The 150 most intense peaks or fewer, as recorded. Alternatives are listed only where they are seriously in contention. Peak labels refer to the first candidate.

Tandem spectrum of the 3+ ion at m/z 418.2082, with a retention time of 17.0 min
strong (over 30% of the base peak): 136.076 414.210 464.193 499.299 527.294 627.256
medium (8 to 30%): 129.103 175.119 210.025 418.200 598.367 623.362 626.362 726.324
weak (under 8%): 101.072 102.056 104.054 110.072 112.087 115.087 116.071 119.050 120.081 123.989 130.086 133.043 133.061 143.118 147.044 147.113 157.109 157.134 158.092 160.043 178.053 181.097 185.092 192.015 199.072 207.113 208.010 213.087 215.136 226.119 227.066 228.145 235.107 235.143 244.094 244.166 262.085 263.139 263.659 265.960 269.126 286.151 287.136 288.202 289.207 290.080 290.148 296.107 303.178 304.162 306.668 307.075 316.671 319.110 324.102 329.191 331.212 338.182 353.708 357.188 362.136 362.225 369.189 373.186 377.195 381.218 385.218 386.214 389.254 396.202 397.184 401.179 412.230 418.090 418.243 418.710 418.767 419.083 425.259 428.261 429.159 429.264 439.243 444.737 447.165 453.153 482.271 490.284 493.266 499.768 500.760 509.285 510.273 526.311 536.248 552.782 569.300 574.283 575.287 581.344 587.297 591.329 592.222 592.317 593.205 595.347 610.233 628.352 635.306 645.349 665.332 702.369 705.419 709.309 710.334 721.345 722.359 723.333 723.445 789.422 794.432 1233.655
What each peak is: y1 +R at 175.119, y2 +E at 304.162, y3 +C[+57.0215] at 464.193, y4 +Y at 627.256, y5 +V at 726.324, b2 +RA at 228.145, b3 +E at 357.188, b4 +G at 414.210, b5 +L at 527.294, b6 +V at 626.362, b7 +Y at 789.422, y1-H2O at 157.109, y1-NH3 at 158.092, y2-H2O at 286.151, y2-NH3 at 287.136, y3-NH3 at 447.165, y4-NH3 at 610.233, b4-H2O at 396.202, b4-NH3 at 397.184, b5-H2O at 509.285, b5-NH3 at 510.273, b7-H2O++ at 386.214, a3 at 329.191, a5 at 499.299, a6 at 598.367, int(VY-CO) at 235.143, int(C[+57.0215]E-CO) at 262.085, int(VY) at 263.139, int(C[+57.0215]E) at 290.080, int(YC[+57.0215]-CO) at 296.107, int(YC[+57.0215]) at 324.102, imm. E at 102.056, imm. R-NH3 at 112.087, imm. C(cam) at 133.043, imm. Y at 136.076
Leading candidate: RAEGLVYC[+57.0215]ER, probability 0.99
Modifications: carbamidomethylation on C8
Formula: C52H85N17O17S
Calculated mass: 1251.6030 Da
Precursor mass error: -0.2 ppm
Explained intensity: 73%
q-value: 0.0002
Source protein: CBS domain containing protein (ACA1_077280, L8GM13)
Location: 263-272
Neutral mass: 1251.603 Da
Order not fixed by the main ion series: R1-A2

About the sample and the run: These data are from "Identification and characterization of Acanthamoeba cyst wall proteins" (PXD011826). Sample origin: Acanthamoeba castellanii str. Neff. Cysts bead-beaten, cyst walls purified on Percoll gradient and membrane filtration, reduced, alkylated, trypsin or chymotrypsin digestion; C18 nanoUPLC, 2-40% ACN gradient 40 or 90 min, Q Exactive or Q Exactive HF, data-dependent. Conditions of this sample: strain: Neff; material: purified mature cyst walls. Peptides were generated by digestion with trypsin.